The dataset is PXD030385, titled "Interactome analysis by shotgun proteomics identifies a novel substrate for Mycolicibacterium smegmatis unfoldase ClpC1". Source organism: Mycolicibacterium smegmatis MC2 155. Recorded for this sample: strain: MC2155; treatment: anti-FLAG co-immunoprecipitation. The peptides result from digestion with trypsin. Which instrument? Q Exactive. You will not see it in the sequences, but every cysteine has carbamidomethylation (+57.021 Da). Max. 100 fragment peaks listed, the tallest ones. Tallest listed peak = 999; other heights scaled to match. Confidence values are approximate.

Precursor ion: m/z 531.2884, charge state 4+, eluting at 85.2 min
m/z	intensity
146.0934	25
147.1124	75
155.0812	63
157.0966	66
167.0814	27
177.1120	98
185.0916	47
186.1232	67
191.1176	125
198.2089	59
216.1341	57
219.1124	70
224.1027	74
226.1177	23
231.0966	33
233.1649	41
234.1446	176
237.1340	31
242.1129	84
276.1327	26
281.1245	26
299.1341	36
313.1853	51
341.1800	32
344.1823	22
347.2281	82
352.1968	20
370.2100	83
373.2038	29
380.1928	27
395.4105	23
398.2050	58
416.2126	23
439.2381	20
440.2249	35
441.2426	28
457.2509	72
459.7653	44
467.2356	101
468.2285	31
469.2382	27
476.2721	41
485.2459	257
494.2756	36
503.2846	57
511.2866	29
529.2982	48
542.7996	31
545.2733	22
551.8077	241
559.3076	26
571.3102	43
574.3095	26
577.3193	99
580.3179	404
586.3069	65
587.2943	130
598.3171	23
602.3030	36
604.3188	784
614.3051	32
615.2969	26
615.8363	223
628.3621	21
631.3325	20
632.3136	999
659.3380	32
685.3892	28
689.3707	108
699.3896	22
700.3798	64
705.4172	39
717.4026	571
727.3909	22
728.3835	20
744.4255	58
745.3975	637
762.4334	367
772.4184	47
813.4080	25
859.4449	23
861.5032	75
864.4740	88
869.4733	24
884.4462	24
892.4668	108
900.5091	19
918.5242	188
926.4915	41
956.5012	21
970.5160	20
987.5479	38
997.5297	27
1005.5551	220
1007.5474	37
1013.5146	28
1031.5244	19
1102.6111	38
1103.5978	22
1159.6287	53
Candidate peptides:
- RPSGSFIFAGPSGVGKTELSK, probability 0.99
Chemical formula: C95H152N26O29
Matched intensity: 83%
Backbone bonds with an ion: 16 of 20
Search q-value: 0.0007
Protein match: ATP-dependent Clp protease ATP-binding subunit ClpC1 (clpC1, A0R574)
Organism: Mycolicibacterium smegmatis
Order taken from the database: R1-S5
Assignments: 147.1124 y(1) | 234.1446 y(2) | 347.2281 y(3) | 476.2721 y(4) | 577.3193 y(5) | 705.4172 y(6) | 762.4334 y(7) | 861.5032 y(8) | 918.5242 y(9) | 459.7653 y(9)^2+ | 1005.5551 y(10) | 503.2846 y(10)^2+ | 1102.6111 y(11) | 551.8077 y(11)^2+ | 1159.6287 y(12) | 580.3179 y(12)^2+ | 615.8363 y(13)^2+ | 689.3707 y(14)^2+ | 485.2459 b(5) | 632.3136 b(6) | 745.3975 b(7) | 373.2038 b(7)^2+ | 892.4668 b(8) | 659.3380 b(20)^3+ | 216.1341 y(2)-H2O | 559.3076 y(5)-H2O | 744.4255 y(7)-H2O | 900.5091 y(9)-H2O | 987.5479 y(10)-H2O | 494.2756 y(10)-H2O^2+ | 542.7996 y(11)-H2O^2+ | 571.3102 y(12)-H2O^2+ | 237.1340 b(2)-NH3 | 467.2356 b(5)-H2O | 614.3051 b(6)-H2O | 727.3909 b(7)-H2O | 457.2509 a(5) | 604.3188 a(6) | 717.4026 a(7) | 864.4740 a(8) | 155.0812 int GP | 157.0966 int GV | 167.0814 int PS-H2O | 185.0916 int PS | 186.1232 int GK | 191.1176 int FA-CO | 219.1124 int FA | 224.1027 int PSG-H2O | 226.1177 int AGP | 231.0966 int TE | 242.1129 int PSG | 276.1327 int FAG | 299.1341 int GPSG | 341.1800 int PSGV | 344.1823 int TEL | 398.2050 int PSGVG | 416.2126 int GKTE